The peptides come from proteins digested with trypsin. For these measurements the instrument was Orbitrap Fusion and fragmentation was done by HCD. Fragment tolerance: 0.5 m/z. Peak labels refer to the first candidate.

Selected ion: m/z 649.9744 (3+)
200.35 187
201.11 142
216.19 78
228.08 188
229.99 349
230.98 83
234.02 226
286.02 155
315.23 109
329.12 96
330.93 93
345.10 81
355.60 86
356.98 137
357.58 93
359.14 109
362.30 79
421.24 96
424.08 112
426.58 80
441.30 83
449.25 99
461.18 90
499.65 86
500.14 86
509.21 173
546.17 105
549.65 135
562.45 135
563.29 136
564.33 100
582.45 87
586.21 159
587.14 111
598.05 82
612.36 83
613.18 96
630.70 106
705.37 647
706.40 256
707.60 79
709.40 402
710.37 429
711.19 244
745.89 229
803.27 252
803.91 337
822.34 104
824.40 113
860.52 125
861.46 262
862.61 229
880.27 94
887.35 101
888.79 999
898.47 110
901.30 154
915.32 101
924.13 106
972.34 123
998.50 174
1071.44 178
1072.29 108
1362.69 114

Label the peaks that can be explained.
y2 +SK (234.02), y3 +Q (362.30), y4 +F (509.21), y6 +PV (705.37), y8 +GV (861.46), y9 +H (998.50), y9++ (499.65), y11++ +DF (630.70), y13++ +DD (745.89), y16++ +GID (888.79), y17++ +A (924.13), b3 +TAG (229.99), b17++ (901.30), y2-H2O (216.19), y3-NH3 (345.10), b12-H2O++ (613.18), b8 or y14++ (803.27), y6 isotope (706.40)

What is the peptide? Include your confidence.
1) TAGIDDDDFHGVPVFQSK | 99%

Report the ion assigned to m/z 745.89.
The annotation at m/z 745.89 is y13++, which stands for the last 13 residues (DDDFHGVPVFQSK), charge 2+.

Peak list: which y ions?
y2, y3, y4, y6, y8, y9, y11, y13, y16 and y17.

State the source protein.
Protein TIC 22-like, chloroplastic (TIC22L, F4J469), residues 213 to 230; the same sequence is also encoded elsewhere (other genes: 1).